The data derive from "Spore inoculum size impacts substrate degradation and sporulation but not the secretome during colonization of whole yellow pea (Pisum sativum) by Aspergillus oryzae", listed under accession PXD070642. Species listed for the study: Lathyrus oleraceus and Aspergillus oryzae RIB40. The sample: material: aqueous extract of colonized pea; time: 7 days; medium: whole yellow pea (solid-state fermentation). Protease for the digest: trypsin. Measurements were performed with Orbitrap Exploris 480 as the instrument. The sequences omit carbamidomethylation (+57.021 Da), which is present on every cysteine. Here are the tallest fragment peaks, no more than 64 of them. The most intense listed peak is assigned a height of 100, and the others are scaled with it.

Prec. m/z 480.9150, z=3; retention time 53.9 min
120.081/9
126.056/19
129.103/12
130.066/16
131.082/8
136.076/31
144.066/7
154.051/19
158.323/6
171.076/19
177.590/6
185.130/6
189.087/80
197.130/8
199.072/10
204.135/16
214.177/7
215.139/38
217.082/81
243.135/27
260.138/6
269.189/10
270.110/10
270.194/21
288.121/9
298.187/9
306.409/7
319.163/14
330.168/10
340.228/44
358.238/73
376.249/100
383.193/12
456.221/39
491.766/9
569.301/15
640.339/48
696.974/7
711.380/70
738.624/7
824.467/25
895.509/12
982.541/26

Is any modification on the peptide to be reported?
No modifications to list.

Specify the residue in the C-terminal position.
It is lysine (K).

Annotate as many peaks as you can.
y1-H2O 129.103
int(AL) 185.130
a2 189.087
b2-H2O 199.072
y2 204.135
int(EI-CO) 215.139
b2 217.082
int(EI) 243.135
int(ESA-H2O) 270.110
int(ESA) 288.121
y3 319.163
b3 330.168
y4 456.221
y10++ 491.766
y5 569.301
y6 640.339
y7 711.380
y8 824.467
y9 895.509
y10 982.541

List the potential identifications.
#1 SEIESALAAIHDGK (99%)